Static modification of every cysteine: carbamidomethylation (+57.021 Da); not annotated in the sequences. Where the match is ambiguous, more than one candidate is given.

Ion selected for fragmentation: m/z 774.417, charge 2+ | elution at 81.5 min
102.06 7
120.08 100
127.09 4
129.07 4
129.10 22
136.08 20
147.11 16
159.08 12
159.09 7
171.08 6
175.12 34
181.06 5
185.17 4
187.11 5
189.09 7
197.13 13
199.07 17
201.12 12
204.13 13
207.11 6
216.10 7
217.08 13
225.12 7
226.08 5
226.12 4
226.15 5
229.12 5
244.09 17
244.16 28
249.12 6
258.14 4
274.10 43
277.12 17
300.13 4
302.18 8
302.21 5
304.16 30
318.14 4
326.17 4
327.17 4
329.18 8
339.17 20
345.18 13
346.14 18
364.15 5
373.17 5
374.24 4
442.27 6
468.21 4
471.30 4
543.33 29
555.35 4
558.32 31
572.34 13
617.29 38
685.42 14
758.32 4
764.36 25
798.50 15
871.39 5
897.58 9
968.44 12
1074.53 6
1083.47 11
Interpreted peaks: 102.06 a1 | 120.08 F immonium | 129.10 y1-H2O | 147.11 y1 | 189.09 a2 | 199.07 b2-H2O | 217.08 b2 | 226.15 y2-H2O | 244.16 y2 | 258.14 internal SAV | 329.18 internal ITN | 346.14 b3-H2O | 364.15 b3 | 442.27 internal IITN | 471.30 y4 | 572.34 y5 | 685.42 y6 | 798.50 y7 | 897.58 y8
ID: ESFESAVIITNLPK
Posterior probability: 99%
Modifications: none
Formula: C70H114N16O23
Matched intensity: 37%
Protein: RRM domain-containing protein (PTTT1_LOCUS53452, A0A8J9TZX2)
Residues: 38-51
Neutral mass: 1546.819 Da
Residues whose order the peaks leave open: E1-S2, E4-A6, N11-L12

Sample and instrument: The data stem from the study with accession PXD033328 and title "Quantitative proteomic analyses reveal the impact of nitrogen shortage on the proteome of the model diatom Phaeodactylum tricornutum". Sample species: Phaeodactylum tricornutum. Conditions of this sample: strain: Pt1 CCMP2561; material: cells; time: 7 days. Digest: trypsin. The instrument in this experiment was Q Exactive HF; ions were fragmented by HCD.